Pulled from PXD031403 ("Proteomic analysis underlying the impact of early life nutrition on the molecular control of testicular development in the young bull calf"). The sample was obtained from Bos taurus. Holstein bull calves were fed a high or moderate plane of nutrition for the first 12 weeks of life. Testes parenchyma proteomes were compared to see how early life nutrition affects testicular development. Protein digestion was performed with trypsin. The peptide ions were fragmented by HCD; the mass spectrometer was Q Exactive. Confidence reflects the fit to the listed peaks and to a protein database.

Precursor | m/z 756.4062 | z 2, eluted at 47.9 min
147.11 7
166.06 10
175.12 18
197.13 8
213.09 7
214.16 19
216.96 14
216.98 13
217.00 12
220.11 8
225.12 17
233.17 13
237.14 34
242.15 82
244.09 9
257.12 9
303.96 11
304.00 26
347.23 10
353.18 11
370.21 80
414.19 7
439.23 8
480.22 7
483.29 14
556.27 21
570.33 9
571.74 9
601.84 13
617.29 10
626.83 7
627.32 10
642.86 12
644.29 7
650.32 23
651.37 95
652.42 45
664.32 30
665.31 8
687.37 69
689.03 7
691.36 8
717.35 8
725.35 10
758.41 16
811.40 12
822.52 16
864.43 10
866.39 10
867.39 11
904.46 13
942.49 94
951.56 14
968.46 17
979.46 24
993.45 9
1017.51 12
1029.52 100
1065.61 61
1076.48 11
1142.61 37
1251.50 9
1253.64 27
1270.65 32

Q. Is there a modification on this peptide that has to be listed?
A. No, nothing to report.

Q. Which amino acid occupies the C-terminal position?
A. Leucine or isoleucine (L/I).

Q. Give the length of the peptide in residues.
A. The peptide is 15 residues long.

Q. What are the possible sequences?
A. LQQISPSAPGGESKI
Estimated probability: 0.99

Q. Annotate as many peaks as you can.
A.
* 1029.52 = y11+
* 942.49 = y10+
* 242.15 = b2+
* 370.21 = b3+
* 687.37 = y7+
* 1142.61 = y12+
* 1270.65 = y13+
* 1253.64 = y13-NH3+
* 556.27 = int(PGGESK)
* 214.16 = a2+
* 225.12 = b2-NH3+
* 758.41 = y8+
* 483.29 = b4+
* 353.18 = b3-NH3+
* 347.23 = y3+
* 627.32 = y13-NH3++
* 570.33 = b5+
* 257.12 = int(QQ)
* 244.09 = int(GGE)
* 691.36 = y14-NH3++
* 626.83 = y13-H2O++